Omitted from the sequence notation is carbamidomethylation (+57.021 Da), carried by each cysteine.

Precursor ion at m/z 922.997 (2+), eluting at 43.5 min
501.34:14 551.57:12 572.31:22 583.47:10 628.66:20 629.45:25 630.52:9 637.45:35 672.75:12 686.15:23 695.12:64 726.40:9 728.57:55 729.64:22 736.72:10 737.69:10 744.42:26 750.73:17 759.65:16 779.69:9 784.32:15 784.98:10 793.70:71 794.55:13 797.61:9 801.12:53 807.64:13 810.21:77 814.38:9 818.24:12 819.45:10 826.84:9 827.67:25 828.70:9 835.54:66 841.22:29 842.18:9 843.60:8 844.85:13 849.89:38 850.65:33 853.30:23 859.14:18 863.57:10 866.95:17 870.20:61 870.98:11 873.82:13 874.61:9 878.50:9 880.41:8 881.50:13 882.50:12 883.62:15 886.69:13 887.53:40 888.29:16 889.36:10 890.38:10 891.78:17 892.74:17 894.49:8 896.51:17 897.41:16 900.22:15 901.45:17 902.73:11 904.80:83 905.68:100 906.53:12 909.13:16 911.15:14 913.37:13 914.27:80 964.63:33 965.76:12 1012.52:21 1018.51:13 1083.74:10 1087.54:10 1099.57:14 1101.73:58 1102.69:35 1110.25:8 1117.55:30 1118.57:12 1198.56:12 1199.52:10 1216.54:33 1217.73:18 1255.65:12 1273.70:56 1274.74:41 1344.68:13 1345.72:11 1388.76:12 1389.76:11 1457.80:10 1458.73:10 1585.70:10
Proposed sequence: IITEN[Deamidated]GDHHVVQLQLK
Posterior probability: 0.98
Formula: C81H133N23O26
Theoretical neutral mass: 1843.9792 Da
Matched intensity: 44%
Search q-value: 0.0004
Protein: Plexin-A4 (Plxna4, Q80UG2)
Residues the ladder does not order: G6-D7, V11-Q12, L15-K16
What each peak is: prec-18(2+) 914.27 | y14(2+) 810.21 | b14(2+) 793.70 | y12(2+) 695.12 | y9 1101.73 | y11 1273.70 | y6 728.57 | y11 13C 1274.74 | y11(2+) 637.45 | y9 13C 1102.69 | y10 or b11 1216.54 | y8 964.63 | b10 1117.55 | b7 744.42 | y5 or b6 629.45 | y7 827.67 | y6 13C 729.64 | b5 572.31 | y13(2+) 759.65 | b10-18 1099.57 | y4 501.34 | b9 1018.51 | b8 881.50 | b12 1344.68 | y9(2+) 551.57 | y8 13C 965.76 | b10 13C 1118.57 | y12 1388.76 | y12 13C 1389.76 | b12 13C 1345.72 | b13 1457.80 | b13 13C 1458.73 | y7 13C 828.70 | b7-18 726.40

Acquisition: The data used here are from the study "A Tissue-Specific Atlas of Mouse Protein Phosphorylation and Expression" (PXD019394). Sample species: Mus musculus. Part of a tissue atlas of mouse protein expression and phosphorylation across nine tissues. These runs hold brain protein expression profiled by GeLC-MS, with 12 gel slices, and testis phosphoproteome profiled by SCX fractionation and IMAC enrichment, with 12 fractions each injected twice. Experimental condition: run type: fraction series; material: brain; extract: whole proteome, in-gel tryptic digest; fraction: 3. The enzyme used for digestion was trypsin. Peptides were fragmented with CID and the spectra were recorded on LTQ Orbitrap. Fragment masses are of low resolution, good to about 0.5 m/z.